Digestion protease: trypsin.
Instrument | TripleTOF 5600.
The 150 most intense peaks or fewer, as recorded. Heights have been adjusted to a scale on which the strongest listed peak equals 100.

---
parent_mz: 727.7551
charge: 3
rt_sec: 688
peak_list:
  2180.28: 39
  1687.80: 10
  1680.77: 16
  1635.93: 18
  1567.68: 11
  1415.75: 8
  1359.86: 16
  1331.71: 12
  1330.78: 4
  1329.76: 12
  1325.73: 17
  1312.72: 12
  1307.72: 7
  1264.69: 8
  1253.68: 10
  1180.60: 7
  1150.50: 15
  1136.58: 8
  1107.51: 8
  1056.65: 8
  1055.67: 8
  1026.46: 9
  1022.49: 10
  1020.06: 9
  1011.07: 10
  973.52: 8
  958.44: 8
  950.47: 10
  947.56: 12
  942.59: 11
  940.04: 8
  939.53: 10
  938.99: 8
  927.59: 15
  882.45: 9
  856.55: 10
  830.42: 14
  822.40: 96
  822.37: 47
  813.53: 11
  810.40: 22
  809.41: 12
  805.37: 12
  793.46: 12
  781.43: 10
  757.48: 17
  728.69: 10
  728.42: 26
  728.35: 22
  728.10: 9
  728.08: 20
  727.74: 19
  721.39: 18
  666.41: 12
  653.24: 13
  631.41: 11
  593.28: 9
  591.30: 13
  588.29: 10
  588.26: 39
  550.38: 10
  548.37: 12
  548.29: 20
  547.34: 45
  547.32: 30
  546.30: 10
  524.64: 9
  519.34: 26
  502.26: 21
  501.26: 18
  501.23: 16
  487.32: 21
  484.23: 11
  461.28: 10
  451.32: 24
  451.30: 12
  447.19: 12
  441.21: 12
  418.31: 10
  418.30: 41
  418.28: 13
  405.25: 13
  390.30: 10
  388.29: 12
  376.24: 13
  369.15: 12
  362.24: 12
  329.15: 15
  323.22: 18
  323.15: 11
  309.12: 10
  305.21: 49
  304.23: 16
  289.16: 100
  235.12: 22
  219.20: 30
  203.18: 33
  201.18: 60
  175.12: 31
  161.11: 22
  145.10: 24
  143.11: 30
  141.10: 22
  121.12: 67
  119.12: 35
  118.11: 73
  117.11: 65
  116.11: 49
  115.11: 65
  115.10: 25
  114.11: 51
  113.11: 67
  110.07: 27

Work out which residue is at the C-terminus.
It is arginine (R).

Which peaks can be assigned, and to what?
immonium H (110.07); reporter ion (113.11); reporter ion (114.11); reporter ion (115.10); reporter ion (115.11); reporter ion (116.11); reporter ion (117.11); reporter ion (118.11); reporter ion (119.12); reporter ion (121.12); y1 (175.12); y2 (289.16); a1 (390.30); b1 (418.30); y4 (501.23); a2 (519.34); b2 (547.34); b4 (757.48); y7-NH3 (805.37); y7 (822.40); b5 (856.55); b6 (927.59); y9-H2O (1307.72); y9 (1325.73); b7 (1359.86)

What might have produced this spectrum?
{"(itraq8)-LEPLVAK(itraq8)PHSPDNR": "99%"}

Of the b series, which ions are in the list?
b1, b2, b4, b5, b6 and b7.

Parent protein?
Aconitase/3-isopropylmalate dehydratase large subunit alpha/beta/alpha domain-containing protein (Ahy_A08g041269, A0A445C252), residues 366 to 379.

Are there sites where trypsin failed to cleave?
No.